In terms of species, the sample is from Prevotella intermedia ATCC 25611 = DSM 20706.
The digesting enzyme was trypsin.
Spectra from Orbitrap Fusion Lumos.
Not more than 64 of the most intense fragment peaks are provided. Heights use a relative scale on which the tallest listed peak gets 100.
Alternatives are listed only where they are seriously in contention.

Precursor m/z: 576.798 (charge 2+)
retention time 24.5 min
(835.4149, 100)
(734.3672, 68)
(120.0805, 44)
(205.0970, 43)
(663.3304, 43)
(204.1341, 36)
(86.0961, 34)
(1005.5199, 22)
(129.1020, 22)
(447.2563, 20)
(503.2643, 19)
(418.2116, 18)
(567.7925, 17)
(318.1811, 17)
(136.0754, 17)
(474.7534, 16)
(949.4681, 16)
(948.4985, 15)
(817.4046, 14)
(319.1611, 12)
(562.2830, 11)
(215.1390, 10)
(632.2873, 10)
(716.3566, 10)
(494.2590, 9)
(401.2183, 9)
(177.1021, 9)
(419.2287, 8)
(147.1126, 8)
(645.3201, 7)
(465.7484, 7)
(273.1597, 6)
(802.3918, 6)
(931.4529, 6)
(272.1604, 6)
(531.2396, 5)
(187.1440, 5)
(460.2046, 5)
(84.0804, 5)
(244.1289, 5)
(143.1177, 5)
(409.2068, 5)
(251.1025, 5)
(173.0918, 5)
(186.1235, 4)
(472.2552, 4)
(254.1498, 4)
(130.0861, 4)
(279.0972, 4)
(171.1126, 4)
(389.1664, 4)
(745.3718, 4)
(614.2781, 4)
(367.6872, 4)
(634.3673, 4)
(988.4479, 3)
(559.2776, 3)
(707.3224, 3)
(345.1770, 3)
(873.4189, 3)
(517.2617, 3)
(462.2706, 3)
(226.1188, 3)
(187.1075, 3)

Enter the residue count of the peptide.
It has 11 residues.

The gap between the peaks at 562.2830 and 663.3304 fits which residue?
The spacing of 101.0474 matches threonine (T), whose residue mass is 101.0477.

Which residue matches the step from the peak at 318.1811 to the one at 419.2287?
The residue mass of threonine (T) is 101.0477, which matches the gap of 101.0476.

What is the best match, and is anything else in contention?
FGLTATDKN[Deamidated]GK
P(correct): 99%

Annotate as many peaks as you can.
* 835.4149 = y8
* 734.3672 = y7
* 120.0805 = Imm-F
* 205.0970 = b2
* 663.3304 = y6
* 204.1341 = y2
* 86.0961 = Imm-L/I
* 1005.5199 = y10
* 129.1020 = y1-H2O
* 447.2563 = y4
* 503.2643 = y10 2+
* 418.2116 = y8 2+
* 567.7925 = parent-H2O 2+
* 318.1811 = b3
* 474.7534 = y9 2+
* 949.4681 = b9
* 948.4985 = y9
* 817.4046 = b8-NH3
* 319.1611 = y3
* 562.2830 = y5
* 215.1390 = LT internal
* 716.3566 = y7-H2O
* 494.2590 = y10-H2O 2+
* 401.2183 = b4-H2O
* 177.1021 = a2
* 419.2287 = b4
* 147.1126 = y1
* 645.3201 = y6-H2O
* 465.7484 = y9-H2O 2+
* 931.4529 = b9-H2O
* 272.1604 = GLT internal
* 187.1440 = LT-CO internal
* 460.2046 = TDKN[Deamidated] internal
* 84.0804 = Imm-K-NH3
* 244.1289 = DK internal
* 143.1177 = GL-CO internal
* 409.2068 = b8-NH3 2+
* 173.0918 = TA internal
* 186.1235 = y2-H2O
* 472.2552 = b5-H2O
* 254.1498 = GLT-H2O internal
* 130.0861 = y1-NH3
* 171.1126 = GL internal
* 389.1664 = TATD internal
* 367.6872 = y7 2+
* 345.1770 = TDK internal
* 187.1075 = y2-NH3

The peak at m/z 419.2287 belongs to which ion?
The signal at m/z 419.2287 corresponds to b4, namely the first 4 residues (FGLT), charge 1+.